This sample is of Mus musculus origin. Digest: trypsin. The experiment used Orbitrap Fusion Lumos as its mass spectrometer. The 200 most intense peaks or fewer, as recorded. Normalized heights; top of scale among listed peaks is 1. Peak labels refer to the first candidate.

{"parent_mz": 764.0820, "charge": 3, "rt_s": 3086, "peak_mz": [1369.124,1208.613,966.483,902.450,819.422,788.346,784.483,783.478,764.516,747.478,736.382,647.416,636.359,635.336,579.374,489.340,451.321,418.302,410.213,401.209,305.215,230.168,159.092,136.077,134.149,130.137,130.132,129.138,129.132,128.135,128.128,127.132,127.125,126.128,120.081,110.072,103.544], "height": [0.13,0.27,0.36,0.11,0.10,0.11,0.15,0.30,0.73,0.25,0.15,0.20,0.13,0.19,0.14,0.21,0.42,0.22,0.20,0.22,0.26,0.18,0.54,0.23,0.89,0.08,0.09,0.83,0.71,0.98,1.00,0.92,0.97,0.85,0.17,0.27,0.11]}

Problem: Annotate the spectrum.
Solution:
120.081 immonium F
126.128 reporter ion
127.125 reporter ion
127.132 reporter ion
128.128 reporter ion
128.135 reporter ion
129.132 reporter ion
129.138 reporter ion
130.132 reporter ion
130.137 reporter ion
134.149 reporter ion
159.092 immonium W
305.215 cleaved tag
451.321 y1
579.374 y2
635.336 b4
736.382 b5
783.478 y4
784.483 y4 M+1
819.422 b6-H2O
966.483 b7
1208.613 b9

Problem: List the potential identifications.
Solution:
1. [TMTpro]-GDASTTEIEWLGFQK[TMTpro]	confident

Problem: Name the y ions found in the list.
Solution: y1, y2 and y4.

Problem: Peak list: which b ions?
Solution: b4, b5, b7 and b9.